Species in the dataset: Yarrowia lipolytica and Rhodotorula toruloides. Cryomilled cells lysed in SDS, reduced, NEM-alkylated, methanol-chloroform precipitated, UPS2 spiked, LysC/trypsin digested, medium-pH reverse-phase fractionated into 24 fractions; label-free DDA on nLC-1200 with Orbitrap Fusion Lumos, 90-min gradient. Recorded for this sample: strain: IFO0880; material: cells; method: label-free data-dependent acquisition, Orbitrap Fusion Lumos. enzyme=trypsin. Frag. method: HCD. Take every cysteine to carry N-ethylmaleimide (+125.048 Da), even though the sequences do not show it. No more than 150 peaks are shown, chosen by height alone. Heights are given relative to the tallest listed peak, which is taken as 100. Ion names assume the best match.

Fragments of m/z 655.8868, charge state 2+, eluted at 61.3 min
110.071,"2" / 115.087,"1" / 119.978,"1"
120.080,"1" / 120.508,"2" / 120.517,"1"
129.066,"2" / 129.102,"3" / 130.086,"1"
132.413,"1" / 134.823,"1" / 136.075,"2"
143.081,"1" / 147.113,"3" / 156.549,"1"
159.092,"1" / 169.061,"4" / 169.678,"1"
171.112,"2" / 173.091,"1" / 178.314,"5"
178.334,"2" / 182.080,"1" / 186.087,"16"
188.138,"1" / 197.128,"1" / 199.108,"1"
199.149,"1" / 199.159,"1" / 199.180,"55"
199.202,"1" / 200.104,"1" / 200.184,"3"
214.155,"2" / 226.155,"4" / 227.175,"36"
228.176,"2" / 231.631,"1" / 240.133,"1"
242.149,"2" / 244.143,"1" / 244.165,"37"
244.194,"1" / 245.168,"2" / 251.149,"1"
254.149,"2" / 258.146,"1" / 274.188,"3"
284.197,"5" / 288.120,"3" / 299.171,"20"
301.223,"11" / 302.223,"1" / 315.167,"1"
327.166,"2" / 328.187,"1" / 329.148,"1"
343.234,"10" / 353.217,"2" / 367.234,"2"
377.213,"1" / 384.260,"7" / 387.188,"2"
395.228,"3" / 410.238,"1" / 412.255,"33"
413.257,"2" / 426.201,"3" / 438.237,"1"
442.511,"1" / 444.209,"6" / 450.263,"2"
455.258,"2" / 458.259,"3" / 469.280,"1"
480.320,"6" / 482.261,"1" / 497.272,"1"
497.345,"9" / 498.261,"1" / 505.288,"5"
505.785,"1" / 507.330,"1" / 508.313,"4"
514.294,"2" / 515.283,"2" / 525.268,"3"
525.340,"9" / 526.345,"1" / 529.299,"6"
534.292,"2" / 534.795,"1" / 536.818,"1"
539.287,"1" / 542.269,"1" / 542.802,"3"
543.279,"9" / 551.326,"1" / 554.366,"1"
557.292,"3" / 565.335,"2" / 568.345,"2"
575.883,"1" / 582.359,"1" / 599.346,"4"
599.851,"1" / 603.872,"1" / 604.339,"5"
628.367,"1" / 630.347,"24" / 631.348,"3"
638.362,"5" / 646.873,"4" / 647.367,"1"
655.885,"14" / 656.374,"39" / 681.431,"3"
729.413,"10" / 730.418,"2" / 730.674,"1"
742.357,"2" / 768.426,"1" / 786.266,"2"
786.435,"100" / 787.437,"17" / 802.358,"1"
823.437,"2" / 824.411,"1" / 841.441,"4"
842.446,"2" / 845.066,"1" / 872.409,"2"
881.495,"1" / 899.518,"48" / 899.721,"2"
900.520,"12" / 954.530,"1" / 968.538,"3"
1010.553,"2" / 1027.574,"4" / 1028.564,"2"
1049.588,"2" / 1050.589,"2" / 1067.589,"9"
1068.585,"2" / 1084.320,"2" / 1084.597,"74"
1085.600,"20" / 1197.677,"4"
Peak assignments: y1-H2O (129.102); y1-NH3 (130.086); y1 (147.113); LG internal (171.112); TA internal (173.091); GQ internal (186.087); VP internal (197.128); a2 (199.180); a2 13C (200.184); QI-CO internal (214.155); y2-H2O (226.155); b2 (227.175); b2 13C (228.176); GVT-H2O internal (240.133); QI internal (242.149); y2 (244.165); y2 13C (245.168); GVT internal (258.146); b3 (284.197); TAD internal (288.120); LGQ internal (299.171); y3 (343.234); a4 (384.260); VTAD internal (387.188); b4-NH3 (395.228); b4 (412.255); b4 13C (413.257); y9 2+ (450.263); y4 (458.259); a5 (497.345); y10-H2O 2+ (505.288); y10-H2O 2+ 13C (505.785); b5-H2O (507.330); b5-NH3 (508.313); y10 2+ (514.294); b5 (525.340); b5 13C (526.345); y5 (529.299); y11-NH3 2+ (534.292); y11-NH3 2+ 13C (534.795); y11 2+ (542.802); a6 (554.366); b6-NH3 (565.335); b6 (582.359); y12 2+ (599.346); y12 2+ 13C (599.851); y6 (630.347); y6 13C (631.348); prec 2+ (655.885); b7 (681.431); y7 (729.413); y7 13C (730.418); y8-H2O (768.426); y8 (786.435); y8 13C (787.437); y9 (899.518); y9 13C (900.520); b10 (968.538); y10-NH3 (1010.553); y10 (1027.574); b11-H2O (1049.588); b11-H2O 13C (1050.589); y11 (1084.597); y11 13C (1085.600); y12 (1197.677)
Suggested sequence: LLGQIGVTADVPK (prob. 99%)
Modified residues: none | Molecular formula: C59H103N15O18 | Theoretical neutral mass: 1309.7606 Da | Share of listed intensity explained: 76% | Bond coverage: 12 of 12 | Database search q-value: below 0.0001 | Precursor neutral mass: 1309.759 Da | Specificity: one end was not made by the enzyme